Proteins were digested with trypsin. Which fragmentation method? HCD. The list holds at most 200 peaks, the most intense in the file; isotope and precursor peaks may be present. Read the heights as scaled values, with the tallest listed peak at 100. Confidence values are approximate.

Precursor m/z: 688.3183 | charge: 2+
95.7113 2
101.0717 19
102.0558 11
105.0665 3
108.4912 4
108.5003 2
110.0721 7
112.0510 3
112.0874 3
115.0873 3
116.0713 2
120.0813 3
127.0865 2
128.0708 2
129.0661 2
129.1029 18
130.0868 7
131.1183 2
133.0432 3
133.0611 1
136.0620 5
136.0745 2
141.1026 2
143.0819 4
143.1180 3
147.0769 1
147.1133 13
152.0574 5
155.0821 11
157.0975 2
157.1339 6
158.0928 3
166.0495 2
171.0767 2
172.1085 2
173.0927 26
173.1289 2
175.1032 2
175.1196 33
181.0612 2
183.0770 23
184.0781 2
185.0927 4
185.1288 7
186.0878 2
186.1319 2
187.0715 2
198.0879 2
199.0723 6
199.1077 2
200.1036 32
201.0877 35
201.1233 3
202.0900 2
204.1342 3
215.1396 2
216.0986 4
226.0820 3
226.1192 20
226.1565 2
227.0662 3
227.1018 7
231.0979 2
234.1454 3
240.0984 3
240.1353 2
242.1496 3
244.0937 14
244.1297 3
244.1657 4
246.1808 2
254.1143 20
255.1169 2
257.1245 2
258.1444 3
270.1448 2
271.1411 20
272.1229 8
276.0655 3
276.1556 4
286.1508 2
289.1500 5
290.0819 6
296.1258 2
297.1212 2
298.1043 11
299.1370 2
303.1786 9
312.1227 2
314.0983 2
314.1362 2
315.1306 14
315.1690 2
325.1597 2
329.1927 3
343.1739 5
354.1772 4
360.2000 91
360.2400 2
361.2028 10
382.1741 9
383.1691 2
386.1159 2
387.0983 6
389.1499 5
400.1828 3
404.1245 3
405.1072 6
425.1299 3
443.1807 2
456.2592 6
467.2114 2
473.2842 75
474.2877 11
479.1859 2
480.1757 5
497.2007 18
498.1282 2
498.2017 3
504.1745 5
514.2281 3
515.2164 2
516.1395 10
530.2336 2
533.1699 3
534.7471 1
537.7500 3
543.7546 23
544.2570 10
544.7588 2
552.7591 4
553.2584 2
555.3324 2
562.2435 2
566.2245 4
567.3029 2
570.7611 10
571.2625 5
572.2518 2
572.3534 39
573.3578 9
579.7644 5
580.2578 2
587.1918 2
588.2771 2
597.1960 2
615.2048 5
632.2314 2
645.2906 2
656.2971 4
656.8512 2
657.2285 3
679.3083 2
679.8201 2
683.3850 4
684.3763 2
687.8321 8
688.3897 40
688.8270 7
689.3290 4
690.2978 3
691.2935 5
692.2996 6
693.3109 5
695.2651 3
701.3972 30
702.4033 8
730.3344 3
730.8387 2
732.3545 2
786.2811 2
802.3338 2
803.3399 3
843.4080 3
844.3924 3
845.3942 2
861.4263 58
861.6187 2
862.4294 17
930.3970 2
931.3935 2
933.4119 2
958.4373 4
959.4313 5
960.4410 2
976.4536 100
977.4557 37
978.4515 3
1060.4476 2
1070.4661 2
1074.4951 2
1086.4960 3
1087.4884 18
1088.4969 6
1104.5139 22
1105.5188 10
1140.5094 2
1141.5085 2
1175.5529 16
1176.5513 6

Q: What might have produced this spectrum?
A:
1. EAAQDC[Carbamidomethyl]EVLGQR [99%]

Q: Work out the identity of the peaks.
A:
m/z 101.0717: imm Q
m/z 102.0558: a1
m/z 112.0874: imm R-NH3
m/z 115.0873: internal-AA-CO
m/z 133.0432: imm C(cam)
m/z 143.0819: internal-AA
m/z 158.0928: y1-NH3
m/z 172.1085: internal-AQ-CO
m/z 173.0927: a2
m/z 175.1196: y1
m/z 183.0770: b2-H2O
m/z 184.0781: b2-H2O iso1
m/z 186.0878: internal-GQ
m/z 200.1036: internal-AQ
m/z 201.0877: b2
m/z 202.0900: b2 iso1
m/z 216.0986: internal-QD-CO
m/z 244.0937: internal-QD
m/z 244.1297: a3
m/z 254.1143: b3-H2O
m/z 255.1169: b3-H2O iso1
m/z 271.1411: internal-AAQ
m/z 272.1229: b3
m/z 276.0655: internal-DC[Carbamidomethyl]
m/z 286.1508: y2-NH3
m/z 290.0819: internal-C[Carbamidomethyl]E
m/z 303.1786: y2
m/z 315.1306: internal-AQD
m/z 343.1739: y3-NH3
m/z 360.2000: y3
m/z 361.2028: y3 iso1
m/z 382.1741: b4-H2O
m/z 387.0983: internal-DC[Carbamidomethyl]E-H2O
m/z 389.1499: internal-C[Carbamidomethyl]EV
m/z 400.1828: b4
m/z 404.1245: internal-QDC[Carbamidomethyl]
m/z 405.1072: internal-DC[Carbamidomethyl]E
m/z 456.2592: y4-NH3
m/z 473.2842: y4
m/z 474.2877: y4 iso1
m/z 497.2007: b5-H2O
m/z 498.2017: b5-H2O iso1
m/z 504.1745: internal-DC[Carbamidomethyl]EV
m/z 515.2164: b5
m/z 533.1699: internal-QDC[Carbamidomethyl]E
m/z 543.7546: y9-H2O++
m/z 544.2570: y9-H2O++ iso1
m/z 544.7588: y9-H2O++ iso2
m/z 552.7591: y9++
m/z 553.2584: y9++ iso1
m/z 555.3324: y5-NH3
m/z 572.3534: y5
m/z 573.3578: y5 iso1
m/z 579.7644: y10-NH3++
m/z 588.2771: y10++
m/z 657.2285: b6-H2O
m/z 679.3083: parent-H2O++
m/z 683.3850: y6-H2O
m/z 684.3763: y6-NH3
m/z 701.3972: y6
m/z 702.4033: y6 iso1
m/z 786.2811: b7-H2O
m/z 861.4263: y7
m/z 862.4294: y7 iso1
m/z 958.4373: y8-H2O
m/z 959.4313: y8-NH3
m/z 960.4410: y8-NH3 iso1
m/z 976.4536: y8
m/z 977.4557: y8 iso1
m/z 978.4515: y8 iso2
m/z 1086.4960: y9-H2O
m/z 1087.4884: y9-NH3
m/z 1088.4969: y9-NH3 iso1
m/z 1104.5139: y9
m/z 1105.5188: y9 iso1
m/z 1175.5529: y10
m/z 1176.5513: y10 iso1